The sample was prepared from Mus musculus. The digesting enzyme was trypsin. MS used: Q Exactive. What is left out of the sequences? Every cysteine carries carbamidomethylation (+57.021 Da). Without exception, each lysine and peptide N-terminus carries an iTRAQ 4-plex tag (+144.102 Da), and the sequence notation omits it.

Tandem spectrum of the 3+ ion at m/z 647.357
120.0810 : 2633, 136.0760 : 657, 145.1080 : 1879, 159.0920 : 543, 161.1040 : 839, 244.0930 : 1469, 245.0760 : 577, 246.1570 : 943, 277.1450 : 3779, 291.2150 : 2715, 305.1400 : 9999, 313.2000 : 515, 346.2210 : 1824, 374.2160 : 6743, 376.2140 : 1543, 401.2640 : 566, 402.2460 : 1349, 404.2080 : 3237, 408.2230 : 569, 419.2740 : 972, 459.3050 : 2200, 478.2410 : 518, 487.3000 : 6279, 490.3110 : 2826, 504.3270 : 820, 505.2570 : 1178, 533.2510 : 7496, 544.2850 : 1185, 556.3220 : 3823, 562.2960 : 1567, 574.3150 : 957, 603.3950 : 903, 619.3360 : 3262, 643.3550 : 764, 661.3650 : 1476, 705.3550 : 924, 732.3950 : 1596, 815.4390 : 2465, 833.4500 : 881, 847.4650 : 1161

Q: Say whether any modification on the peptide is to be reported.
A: Negative.

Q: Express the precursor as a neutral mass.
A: In daltons, 1939.049, from (m/z − 1.00728) × 3.

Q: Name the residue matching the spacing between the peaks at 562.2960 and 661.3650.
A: A difference of 99.0690 is observed; it matches valine (V), residue mass 99.0684.

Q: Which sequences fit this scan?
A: {"TSQTVATFLDELAQK": "firm, 98%"}

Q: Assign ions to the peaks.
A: {"imm F": 120.0810, "tag ion": 145.1080, "b1": 246.1570, "y1": 291.2150, "y2-H2O": 401.2640, "y2-NH3": 402.2460, "y2": 419.2740, "y3": 490.3110, "b4-H2O": 544.2850, "b4": 562.2960, "y4": 603.3950, "b5-H2O": 643.3550, "b5": 661.3650, "b6": 732.3950, "b7-H2O": 815.4390, "b7": 833.4500, "y6": 847.4650}

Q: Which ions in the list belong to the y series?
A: y1, y2, y3, y4 and y6.

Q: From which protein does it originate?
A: Thimet oligopeptidase (Thop1, Q8C1A5), residues 287 to 301.